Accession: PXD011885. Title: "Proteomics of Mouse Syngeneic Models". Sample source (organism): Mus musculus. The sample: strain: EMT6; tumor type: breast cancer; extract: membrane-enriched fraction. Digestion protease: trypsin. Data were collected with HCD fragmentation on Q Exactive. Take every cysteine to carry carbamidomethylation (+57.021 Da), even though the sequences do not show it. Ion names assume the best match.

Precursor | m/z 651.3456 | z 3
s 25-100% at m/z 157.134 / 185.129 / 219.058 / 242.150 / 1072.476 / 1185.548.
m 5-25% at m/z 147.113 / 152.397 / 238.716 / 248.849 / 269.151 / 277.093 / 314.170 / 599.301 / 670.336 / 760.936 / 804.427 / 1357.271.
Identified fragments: 147.113 y1; 599.301 y4; 670.336 y5; 1072.476 y9; 1185.548 y10; 185.129 b2; 314.170 b3; 157.134 a2; 242.150 internal-LQ
Peptide matches:
  LAELQVLLADTDAHWEK (confidence 90%)
Mods: none | Intensity explained: 64% | Backbone bonds with an ion: 7 of 16 | Observed mass: 1951.015 Da | Order not shown by the fragments: L1-A2, L4-L7, A9-D12, H14-E16